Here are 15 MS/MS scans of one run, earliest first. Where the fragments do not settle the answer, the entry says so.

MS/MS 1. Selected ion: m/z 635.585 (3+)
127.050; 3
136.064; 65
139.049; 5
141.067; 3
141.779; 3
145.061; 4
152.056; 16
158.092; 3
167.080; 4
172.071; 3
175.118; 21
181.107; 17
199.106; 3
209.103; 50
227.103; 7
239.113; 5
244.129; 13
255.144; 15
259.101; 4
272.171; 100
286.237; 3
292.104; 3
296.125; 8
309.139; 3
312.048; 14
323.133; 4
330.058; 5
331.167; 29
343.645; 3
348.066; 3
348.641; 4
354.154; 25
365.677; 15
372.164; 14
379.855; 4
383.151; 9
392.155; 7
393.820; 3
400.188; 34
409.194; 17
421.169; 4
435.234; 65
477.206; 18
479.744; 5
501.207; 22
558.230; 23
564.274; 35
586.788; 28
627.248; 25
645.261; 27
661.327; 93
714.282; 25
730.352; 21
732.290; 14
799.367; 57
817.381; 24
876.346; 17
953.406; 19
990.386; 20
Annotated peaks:
- 175.118: y1
- 272.171: y2
- 435.234: y3
- 564.274: y4
- 661.327: y5
- 331.167: y5^2
- 209.103: b2
- 372.164: b3
- 501.207: b4
- 558.230: b5
- 645.261: b6
- 323.133: b6^2
- 732.290: b7
- 876.346: b9
- 990.386: b10
- 158.092: y1-17
- 255.144: y2-17
- 730.352: y6-98
- 365.677: y6-98^2
- 817.381: y7-98
- 409.194: y7-98^2
- 354.154: b3-18
- 627.248: b6-18
- 714.282: b7-18
- 181.107: a2
- 127.050: int GS-18
- 145.061: int GS
- 172.071: int GN
- 199.106: int PE-28
- 227.103: int PE
- 259.101: int SGN
- 421.169: int AYEG
Proposed peptides:
- HAYEGSSSGNSS[Phospho]PEYPR, probability 99%
Modified residues: phosphorylation on S12
Calculated mass: 1903.7374 Da
From protein: Collagen alpha-1(XVII) chain (COL17A1, Q9UMD9)
Precursor neutral mass: 1903.733 Da
Order not shown by the fragments: H1-A2, S8-G9, S11-S12

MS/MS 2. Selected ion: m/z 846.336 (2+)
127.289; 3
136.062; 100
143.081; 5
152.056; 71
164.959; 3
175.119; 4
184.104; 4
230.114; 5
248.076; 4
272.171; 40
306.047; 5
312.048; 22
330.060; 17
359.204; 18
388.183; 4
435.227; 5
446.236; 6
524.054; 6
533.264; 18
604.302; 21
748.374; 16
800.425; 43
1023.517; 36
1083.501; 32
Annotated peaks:
- 175.119: y1
- 359.204: y3
- 446.236: y4
- 533.264: y5
- 604.302: y6
- 800.425: y8
- 143.081: b2
- 230.114: b3
- 435.227: y9-98^2
- 1023.517: y11-98
Proposed peptides:
- AASSSS[Phospho]PGS[Phospho]PVASSPSR, probability 70%
- AASSS[Phospho]SPGS[Phospho]PVASSPSR, probability 15%
- AASS[Phospho]SSPGS[Phospho]PVASSPSR, probability 10%
The doubt is over which residue is modified.
From protein: Golgi-specific brefeldin A-resistance guanine nucleotide exchange factor 1 (GBF1, Q92538)
Precursor neutral mass: 1690.657 Da

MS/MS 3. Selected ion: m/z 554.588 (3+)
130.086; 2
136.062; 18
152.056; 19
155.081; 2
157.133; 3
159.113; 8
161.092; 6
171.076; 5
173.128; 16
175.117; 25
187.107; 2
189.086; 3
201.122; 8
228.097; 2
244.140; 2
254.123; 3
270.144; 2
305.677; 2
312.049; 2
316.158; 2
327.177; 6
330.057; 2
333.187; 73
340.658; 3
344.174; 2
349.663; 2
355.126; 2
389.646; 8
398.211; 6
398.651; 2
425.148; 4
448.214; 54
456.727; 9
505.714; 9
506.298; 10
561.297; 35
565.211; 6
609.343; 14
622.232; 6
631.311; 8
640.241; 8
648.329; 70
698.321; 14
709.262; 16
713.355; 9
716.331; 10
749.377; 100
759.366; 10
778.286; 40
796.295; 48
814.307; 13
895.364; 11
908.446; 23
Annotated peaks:
- 175.117: y1
- 333.187: y3
- 448.214: y4
- 561.297: y5
- 648.329: y6
- 749.377: y7
- 244.140: b2
- 640.241: b6
- 814.307: b8
- 316.158: y3-17
- 327.177: b3-98
- 398.211: b4-98
- 565.211: b5-18
- 622.232: b6-18
- 709.262: b7-18
- 716.331: b8-98
- 796.295: b8-18
- 398.651: b8-18^2
- 895.364: b9-18
- 159.113: int SV-28
- 161.092: int TS-28
- 171.076: int TS-18
- 173.128: int VT-28
- 187.107: int SV
- 189.086: int TS
- 201.122: int VT
Proposed peptides:
- SRT[Phospho]ASGSSVTSLDGTR, probability 95%
Modified residues: phosphorylation on T3
Calculated mass: 1660.7418 Da
From protein: Protein NDRG1 (NDRG1, Q92597)
Precursor neutral mass: 1660.742 Da
Order not shown by the fragments: S1-R2, T3-G6, G14-T15

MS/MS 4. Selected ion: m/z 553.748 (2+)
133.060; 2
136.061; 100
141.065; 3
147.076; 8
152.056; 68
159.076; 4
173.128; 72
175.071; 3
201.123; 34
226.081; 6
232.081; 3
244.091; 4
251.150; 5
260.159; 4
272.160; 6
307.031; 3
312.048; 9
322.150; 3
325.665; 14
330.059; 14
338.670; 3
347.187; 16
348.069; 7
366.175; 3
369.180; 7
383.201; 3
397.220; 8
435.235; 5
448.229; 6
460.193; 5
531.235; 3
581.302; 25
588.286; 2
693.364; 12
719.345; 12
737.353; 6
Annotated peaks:
- 147.076: y1
- 260.159: y2
- 397.220: y3
- 581.302: y5
- 201.123: b2
- 272.160: b3
- 325.665: y6-98^2
- 737.353: y7-98
- 369.180: y7-98^2
- 173.128: a2
- 322.150: int PSH
- 435.235: int PSHL
Proposed peptides:
- SLASS[Phospho]PSHLQ, probability 95%
- SLAS[Phospho]SPSHLQ, probability 5%
The doubt is over which residue is modified.
Modified residues: phosphorylation on S5
Calculated mass: 1105.4805 Da
From protein: Zinc finger protein basonuclin-1 (BNC1, Q01954)
Precursor neutral mass: 1105.481 Da
Order not shown by the fragments: S1-L2, S4-S5, P6-S7

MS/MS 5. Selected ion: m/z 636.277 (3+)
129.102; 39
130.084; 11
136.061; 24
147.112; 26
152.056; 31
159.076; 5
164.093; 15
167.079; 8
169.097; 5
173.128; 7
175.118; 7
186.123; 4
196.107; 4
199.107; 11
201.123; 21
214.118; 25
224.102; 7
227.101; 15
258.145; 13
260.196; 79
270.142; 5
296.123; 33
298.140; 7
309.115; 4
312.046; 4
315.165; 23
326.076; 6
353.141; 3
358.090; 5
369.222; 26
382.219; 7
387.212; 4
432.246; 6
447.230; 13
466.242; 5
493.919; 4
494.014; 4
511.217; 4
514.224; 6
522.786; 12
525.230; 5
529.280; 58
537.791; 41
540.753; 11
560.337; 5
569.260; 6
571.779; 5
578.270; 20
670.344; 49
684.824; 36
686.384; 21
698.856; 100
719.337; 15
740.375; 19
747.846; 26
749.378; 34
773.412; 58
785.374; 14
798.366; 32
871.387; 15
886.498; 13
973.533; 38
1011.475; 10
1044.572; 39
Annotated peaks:
- 147.112: y1
- 260.196: y2
- 432.246: y4
- 560.337: y5
- 871.387: y8
- 571.779: y11^2
- 684.824: y13^2
- 214.118: b3
- 315.165: b4
- 129.102: y1-18
- 130.084: y1-17
- 686.384: y7-98
- 773.412: y8-98
- 387.212: y8-98^2
- 886.498: y9-98
- 973.533: y10-98
- 1044.572: y11-98
- 522.786: y11-98^2
- 719.337: y14-98^2
- 747.846: y15-98^2
- 798.366: y16-98^2
- 196.107: b3-18
- 186.123: a3
- 159.076: int TG
- 173.128: int VT-28
- 199.107: int PE-28
- 201.123: int VT
- 227.101: int PE
- 258.145: int GVT
- 298.140: int PEA
- 326.076: int TGS[Phospho]
Proposed peptides:
- GGVTGS[Phospho]PEASISGS[Phospho]KGDLK, probability 90%
- GGVTGS[Phospho]PEASIS[Phospho]GSKGDLK, probability 10%
The doubt is over which residue is modified.
Modified residues: phosphorylation on S6 and phosphorylation on S14
Calculated mass: 1905.8122 Da
From protein: Neuroblast differentiation-associated protein AHNAK (AHNAK, Q09666)
Precursor neutral mass: 1905.809 Da
Order not shown by the fragments: G1-V3, G5-S6, P7-E8, A9-I11, S12-S14, G16-D17

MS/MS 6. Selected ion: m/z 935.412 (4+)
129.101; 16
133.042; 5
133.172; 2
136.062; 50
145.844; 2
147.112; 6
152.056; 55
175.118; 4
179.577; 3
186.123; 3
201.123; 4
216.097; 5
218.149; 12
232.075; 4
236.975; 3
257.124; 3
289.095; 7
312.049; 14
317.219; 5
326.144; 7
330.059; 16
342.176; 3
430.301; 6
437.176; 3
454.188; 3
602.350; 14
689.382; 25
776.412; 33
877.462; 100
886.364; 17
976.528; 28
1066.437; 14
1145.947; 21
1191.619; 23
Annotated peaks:
- 147.112: y1
- 218.149: y2
- 317.219: y3
- 430.301: y4
- 602.350: y6
- 689.382: y7
- 776.412: y8
- 877.462: y9
- 976.528: y10
- 1191.619: y12
- 186.123: b2
- 1066.437: b20^2
- 129.101: y1-18
- 201.123: y2-17
- 342.176: b4-98
- 216.097: int NT
- 232.075: int C[Carbamidomethyl]A
- 257.124: int QQ
- 289.095: int C[Carbamidomethyl]Q
- 133.042: imm C(cam)
Proposed peptides:
- GKSS[Phospho]PIC[Carbamidomethyl]STTGDDKLC[Carbamidomethyl]ADSAC[Carbamidomethyl]QQNTVTSSGDLVAK, probability 50%
- GKS[Phospho]SPIC[Carbamidomethyl]STTGDDKLC[Carbamidomethyl]ADSAC[Carbamidomethyl]QQNTVTSSGDLVAK, probability 15%
- GKSSPIC[Carbamidomethyl]S[Phospho]TTGDDKLC[Carbamidomethyl]ADSAC[Carbamidomethyl]QQNTVTSSGDLVAK, probability 10%
- GKSSPIC[Carbamidomethyl]STTGDDKLC[Carbamidomethyl]ADS[Phospho]AC[Carbamidomethyl]QQNTVTSSGDLVAK, probability 5%
The doubt is over which residue is modified.
Precursor neutral mass: 3737.619 Da

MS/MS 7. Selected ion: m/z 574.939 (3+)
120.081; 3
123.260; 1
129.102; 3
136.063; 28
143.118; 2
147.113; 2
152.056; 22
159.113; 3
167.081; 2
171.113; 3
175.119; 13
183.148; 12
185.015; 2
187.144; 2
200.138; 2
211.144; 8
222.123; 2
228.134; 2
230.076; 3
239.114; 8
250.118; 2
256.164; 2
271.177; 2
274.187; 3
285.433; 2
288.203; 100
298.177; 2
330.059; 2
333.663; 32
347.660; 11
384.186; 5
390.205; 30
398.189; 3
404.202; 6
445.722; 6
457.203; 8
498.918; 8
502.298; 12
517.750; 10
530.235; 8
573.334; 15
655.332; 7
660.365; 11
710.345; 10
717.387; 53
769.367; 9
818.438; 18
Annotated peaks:
- 175.119: y1
- 288.203: y2
- 502.298: y4
- 573.334: y5
- 660.365: y6
- 717.387: y7
- 818.438: y8
- 211.144: b2
- 298.177: b3
- 271.177: y2-17
- 710.345: b9-98
- 183.148: a2
- 143.118: int AV-28
- 171.113: int AV
- 457.203: int PSGSGA
Proposed peptides:
- LPSGSGAAS[Phospho]PTGSAVDIR, probability 90%
- LPSGS[Phospho]GAASPTGSAVDIR, probability 5%
The doubt is over which residue is modified.
Modified residues: phosphorylation on S9
Calculated mass: 1721.7985 Da
From protein: Neuroblast differentiation-associated protein AHNAK (AHNAK, Q09666)
Precursor neutral mass: 1721.795 Da
Order not shown by the fragments: L1-P2, G4-P10, V15-D16

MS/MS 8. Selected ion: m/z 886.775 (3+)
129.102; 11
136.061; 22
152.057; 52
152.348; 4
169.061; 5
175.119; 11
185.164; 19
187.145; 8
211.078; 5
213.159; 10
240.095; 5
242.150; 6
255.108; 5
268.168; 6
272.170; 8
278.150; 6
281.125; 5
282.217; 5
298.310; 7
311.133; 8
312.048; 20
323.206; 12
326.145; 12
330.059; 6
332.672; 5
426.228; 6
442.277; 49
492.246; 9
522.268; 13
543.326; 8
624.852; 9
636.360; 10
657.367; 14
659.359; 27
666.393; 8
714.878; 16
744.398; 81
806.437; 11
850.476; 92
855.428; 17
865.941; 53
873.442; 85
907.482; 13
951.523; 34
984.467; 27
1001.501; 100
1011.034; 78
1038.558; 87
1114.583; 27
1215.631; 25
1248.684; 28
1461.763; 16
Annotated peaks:
- 175.119: y1
- 442.277: y4
- 543.326: y5
- 657.367: y6
- 744.398: y7
- 873.442: y8
- 1001.501: y9
- 1114.583: y10
- 1215.631: y11
- 1011.034: y19^2
- 855.428: y8-18
- 984.467: y9-17
- 492.246: y9-18^2
- 169.061: b2-17
- 255.108: b3-18
- 326.145: b4-18
- 242.150: int LQ
- 268.168: int PGL
- 323.206: int PPK
Proposed peptides:
- ANSALT[Phospho]PPKPESGLTLQESNTPGLR, probability 55%
- ANS[Phospho]ALTPPKPESGLTLQESNTPGLR, probability 35%
The doubt is over which residue is modified.
From protein: Specifically androgen-regulated gene protein (SARG, Q9BW04)
Precursor neutral mass: 2657.303 Da

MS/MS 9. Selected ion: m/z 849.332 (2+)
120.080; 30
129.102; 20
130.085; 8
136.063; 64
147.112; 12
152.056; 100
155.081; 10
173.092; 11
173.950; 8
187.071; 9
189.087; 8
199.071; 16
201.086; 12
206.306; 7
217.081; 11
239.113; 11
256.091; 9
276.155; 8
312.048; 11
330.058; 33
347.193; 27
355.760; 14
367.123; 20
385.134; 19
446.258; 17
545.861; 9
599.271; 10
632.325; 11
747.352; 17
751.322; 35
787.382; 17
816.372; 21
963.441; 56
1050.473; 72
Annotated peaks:
- 147.112: y1
- 276.155: y2
- 347.193: y3
- 446.258: y4
- 632.325: y6
- 747.352: y7
- 187.071: b2
- 129.102: y1-18
- 130.085: y1-17
- 816.372: y8-98
- 963.441: y9-98
- 1050.473: y10-98
- 599.271: y11-98^2
- 256.091: b3-18
- 385.134: b4-18
- 173.092: int AE-28
- 189.087: int SE-28
- 199.071: int SE-18
- 201.086: int AE
- 217.081: int SE
- 120.080: imm F
Proposed peptides:
- EGSEFSFS[Phospho]DGEVAEK, probability 98%
Modified residues: phosphorylation on S8
Calculated mass: 1696.6505 Da
From protein: Serine/threonine-protein kinase RIO2 (RIOK2, Q9BVS4)
Precursor neutral mass: 1696.649 Da
Order not shown by the fragments: E1-G2, S3-S8, G10-E11

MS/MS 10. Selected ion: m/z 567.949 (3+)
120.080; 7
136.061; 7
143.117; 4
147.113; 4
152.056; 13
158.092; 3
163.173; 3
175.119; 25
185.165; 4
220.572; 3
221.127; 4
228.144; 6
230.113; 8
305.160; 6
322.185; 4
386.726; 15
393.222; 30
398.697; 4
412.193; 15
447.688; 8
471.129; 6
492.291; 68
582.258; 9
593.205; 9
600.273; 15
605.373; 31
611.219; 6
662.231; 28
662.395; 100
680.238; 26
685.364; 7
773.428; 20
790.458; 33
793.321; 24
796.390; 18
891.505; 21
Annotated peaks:
- 175.119: y1
- 322.185: y2
- 393.222: y3
- 492.291: y4
- 605.373: y5
- 662.395: y6
- 790.458: y7
- 891.505: y8
- 228.144: b2
- 611.219: b5
- 158.092: y1-17
- 305.160: y2-17
- 773.428: y7-17
- 412.193: b4-98
- 593.205: b5-18
- 600.273: b6-98
- 680.238: b6-18
- 793.321: b7-18
- 447.688: b8-18^2
- 230.113: int TQ
- 120.080: imm F
Proposed peptides:
- RAS[Phospho]DTSLTQGIVAFR, probability 99%
Modified residues: phosphorylation on S3
Calculated mass: 1700.8247 Da
From protein: Serine/threonine-protein kinase SIK2 (SIK2, Q9H0K1)
Precursor neutral mass: 1700.825 Da
Order not shown by the fragments: R1-A2, S3-T5, S6-L7

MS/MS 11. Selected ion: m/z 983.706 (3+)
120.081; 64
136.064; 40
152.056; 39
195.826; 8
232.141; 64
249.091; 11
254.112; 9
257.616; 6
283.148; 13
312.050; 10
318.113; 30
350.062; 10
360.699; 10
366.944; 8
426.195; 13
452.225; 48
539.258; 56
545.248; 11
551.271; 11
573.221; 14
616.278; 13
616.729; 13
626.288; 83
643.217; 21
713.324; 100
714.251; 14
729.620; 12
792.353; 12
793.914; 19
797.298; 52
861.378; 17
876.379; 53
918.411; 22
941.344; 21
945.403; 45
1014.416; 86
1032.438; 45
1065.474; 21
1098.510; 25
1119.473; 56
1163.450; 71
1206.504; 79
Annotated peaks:
- 232.141: y2
- 452.225: y4
- 539.258: y5
- 626.288: y6
- 713.324: y7
- 876.379: y8
- 643.217: b5
- 714.251: b6
- 1163.450: b11
- 945.403: y9-98
- 1032.438: y10-98
- 1119.473: y11-98
- 1206.504: y12-98
- 283.148: b3-98
- 545.248: b5-98
- 616.278: b6-98
- 797.298: b7-18
- 861.378: b9-98
- 941.344: b9-18
- 918.411: b10-98
- 1065.474: b11-98
- 573.221: b11-18^2
- 616.729: b12-18^2
- 249.091: int M[Oxidation]T
- 120.081: imm F
Proposed peptides:
- RGS[Phospho]FDATGSGFSM[Oxidation]TFSSSS[Phospho]YSSSGYGR, probability 90%
- RGS[Phospho]FDATGSGFSM[Oxidation]TFSSS[Phospho]SYSSSGYGR, probability 5%
The doubt is over which residue is modified.
Modified residues: phosphorylation on S3, oxidation on M13 and phosphorylation on S19
Calculated mass: 2948.0998 Da
From protein: Plectin (PLEC, Q15149)
Precursor neutral mass: 2948.096 Da
Order not shown by the fragments: R1-D5, T7-F11, S12-S19, G24-Y25, G26-R27

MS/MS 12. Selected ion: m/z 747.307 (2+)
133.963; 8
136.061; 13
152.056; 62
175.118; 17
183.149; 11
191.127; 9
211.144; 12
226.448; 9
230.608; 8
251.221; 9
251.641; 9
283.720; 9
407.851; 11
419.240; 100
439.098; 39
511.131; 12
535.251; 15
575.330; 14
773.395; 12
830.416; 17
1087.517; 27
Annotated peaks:
- 175.118: y1
- 419.240: y3
- 575.330: y5
- 211.144: b2
- 773.395: y7-98
- 830.416: y8-98
- 183.149: a2
Proposed peptides:
- LPS[Phospho]TSGS[Phospho]EGVPFR, probability 55%
- LPST[Phospho]SGS[Phospho]EGVPFR, probability 20%
- LPSTS[Phospho]GS[Phospho]EGVPFR, probability 20%
The doubt is over which residue is modified.
From protein: Ephrin type-A receptor 2 (EPHA2, P29317)
Precursor neutral mass: 1492.599 Da

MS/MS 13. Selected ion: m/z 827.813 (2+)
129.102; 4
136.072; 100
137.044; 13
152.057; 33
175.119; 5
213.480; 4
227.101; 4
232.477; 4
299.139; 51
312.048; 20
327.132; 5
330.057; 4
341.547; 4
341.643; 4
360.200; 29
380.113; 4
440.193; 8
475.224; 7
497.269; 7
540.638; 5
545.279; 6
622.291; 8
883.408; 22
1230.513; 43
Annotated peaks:
- 175.119: y1
- 360.200: y3
- 475.224: y4
- 622.291: y5
- 883.408: y7
- 327.132: b2
- 1230.513: y10-98
- 299.139: a2
Proposed peptides:
- YYYS[Phospho]DNFFDGQR, probability 98%
Modified residues: phosphorylation on S4
Calculated mass: 1653.6137 Da
From protein: Protein salvador homolog 1 (SAV1, Q9H4B6)
Precursor neutral mass: 1653.611 Da
Order not shown by the fragments: Y3-D5, N6-F7, G10-Q11

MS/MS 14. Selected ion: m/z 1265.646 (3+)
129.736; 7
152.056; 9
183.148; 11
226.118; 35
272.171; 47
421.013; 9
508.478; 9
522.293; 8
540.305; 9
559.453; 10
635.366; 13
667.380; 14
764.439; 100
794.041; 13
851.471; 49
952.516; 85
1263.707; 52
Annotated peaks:
- 272.171: y2
- 667.380: y6
- 764.439: y7
- 851.471: y8
- 952.516: y9
- 1263.707: y12
- 540.305: b5
- 522.293: b5-18
- 635.366: b6-18
- 226.118: int PQ
Proposed peptides:
- EVTPILAQTQSSGPQTSTTPQVLS[Phospho]PTITSPPNALPR, probability 45%
- EVTPILAQTQSSGPQTSTT[Phospho]PQVLSPTITSPPNALPR, probability 10%
The doubt is over which residue is modified.
Precursor neutral mass: 3793.916 Da

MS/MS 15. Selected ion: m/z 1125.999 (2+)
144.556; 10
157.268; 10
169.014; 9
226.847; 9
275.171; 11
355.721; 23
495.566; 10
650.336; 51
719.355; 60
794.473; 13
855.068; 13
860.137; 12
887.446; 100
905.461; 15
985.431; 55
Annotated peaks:
- 275.171: y2
- 650.336: y5
- 985.431: y8
- 719.355: y6-98
- 887.446: y8-98
Proposed peptides:
- SVLC[Carbamidomethyl]ST[Phospho]PTINIPAS[Phospho]PFMQK, probability 35%
- SVLC[Carbamidomethyl]S[Phospho]TPTINIPAS[Phospho]PFMQK, probability 10%
- S[Phospho]VLC[Carbamidomethyl]STPTINIPAS[Phospho]PFMQK, probability 5%
The doubt is over which residue is modified.
Precursor neutral mass: 2249.983 Da

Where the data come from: Taxonomy: Homo sapiens. The protein sample was treated with trypsin for digestion. Acquisition was done on Q Exactive Plus.